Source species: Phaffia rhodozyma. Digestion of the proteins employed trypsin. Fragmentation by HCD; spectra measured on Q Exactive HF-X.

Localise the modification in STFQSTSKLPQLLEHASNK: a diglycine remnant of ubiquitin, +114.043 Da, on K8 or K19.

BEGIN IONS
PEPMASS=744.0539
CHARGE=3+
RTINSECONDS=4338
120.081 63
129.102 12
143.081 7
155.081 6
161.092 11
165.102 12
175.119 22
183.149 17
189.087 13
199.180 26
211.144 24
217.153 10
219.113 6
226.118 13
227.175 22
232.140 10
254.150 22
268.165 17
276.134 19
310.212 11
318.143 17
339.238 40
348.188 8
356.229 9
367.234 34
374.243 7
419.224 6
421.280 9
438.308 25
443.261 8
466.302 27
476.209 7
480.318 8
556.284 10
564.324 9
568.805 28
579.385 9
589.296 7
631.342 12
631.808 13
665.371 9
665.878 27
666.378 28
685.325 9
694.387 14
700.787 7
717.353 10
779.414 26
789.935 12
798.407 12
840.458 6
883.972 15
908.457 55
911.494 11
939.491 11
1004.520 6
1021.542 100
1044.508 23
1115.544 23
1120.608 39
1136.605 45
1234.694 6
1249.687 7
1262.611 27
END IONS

K8 fits y10++ at 568.805, y7 at 798.407 and y10 at 1136.605; the alternative, K19, fails to. The peptide is STFQSTSK[+114.0429]LPQLLEHASNK, with the modification on K8.

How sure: high
Assigned peaks:
| m/z | ion |
|---|---|
| 348.188 | y3 |
| 419.224 | y4 |
| 556.284 | y5 |
| 685.325 | y6 |
| 798.407 | y7 |
| 911.494 | y8 |
| 1136.605 | y10 |
| 568.805 | y10++ |
| 1249.687 | y11 |
| 789.935 | y13++ |
| 840.458 | y14++ |
| 883.972 | y15++ |
| 1021.542 | y17++ |
| 189.087 | b2 |
| 129.102 | y1-H2O |
| 939.491 | y16-NH3++ |
| 318.143 | b3-H2O |
| 161.092 | a2 |
| 443.261 | internal SK[+114.0429]L |
| 120.081 | imm F |